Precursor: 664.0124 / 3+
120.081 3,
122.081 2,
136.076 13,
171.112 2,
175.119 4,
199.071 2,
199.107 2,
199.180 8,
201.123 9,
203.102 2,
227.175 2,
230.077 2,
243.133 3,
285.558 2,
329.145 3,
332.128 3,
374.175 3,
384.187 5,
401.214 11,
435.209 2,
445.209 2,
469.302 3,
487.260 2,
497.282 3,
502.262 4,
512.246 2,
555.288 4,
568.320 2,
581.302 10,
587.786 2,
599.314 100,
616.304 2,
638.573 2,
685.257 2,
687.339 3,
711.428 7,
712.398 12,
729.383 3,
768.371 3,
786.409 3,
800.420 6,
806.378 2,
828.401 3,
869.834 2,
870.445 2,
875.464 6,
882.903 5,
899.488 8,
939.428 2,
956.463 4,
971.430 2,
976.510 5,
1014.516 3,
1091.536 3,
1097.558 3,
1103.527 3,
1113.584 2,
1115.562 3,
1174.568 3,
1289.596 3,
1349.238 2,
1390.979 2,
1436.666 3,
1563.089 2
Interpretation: ILELMEAVDTYIPTPER
Probability correct: 0.99
Modifications: none; Chemical formula: C89H144N20O29S; Precursor mass error: +1.3 ppm; Source protein: Elongation factor Tu (tuf, P64028); Position in protein: 189-205; Observed mass: 1989.015 Da; Residues whose order the peaks leave open: E3-L4, M5-E6, P15-E16
Annotated peaks: immonium Y at 136.08, internal-AV at 171.11, y1 at 175.12, internal-PT at 199.11, a2 at 199.18, b2 at 227.18, internal-LE at 243.13, internal-MEA at 332.13, internal-ELM at 374.18, y3-NH3 at 384.19, y3 at 401.21, internal-LMEA at 445.21, b4 at 469.30, internal-LELM at 487.26, y4 at 502.26, y5-H2O at 581.30, y5 at 599.31, y12-NH3++ at 687.34, y6 at 712.40, b6 at 729.38, b7 at 800.42, y7 at 875.46, b8 at 899.49, y8 at 976.51, b9 at 1014.52, y9 at 1091.54, b10-H2O at 1097.56, b10 at 1115.56
Likely interfering peptide: DINDVFDAFQEMAHNVK (3+, m/z 664.98): y4 at 497.28, y5 at 568.32, y7 at 828.40, y8 at 956.46, y9 at 1103.53, y10 at 1174.57, y11 at 1289.60, y12 at 1436.67

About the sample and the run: Taxon: Staphylococcus aureus. Sample conditions: extract: insoluble protein fraction, trypsin digest. Enzymatic digestion was performed using trypsin. For these measurements the instrument was Q Exactive.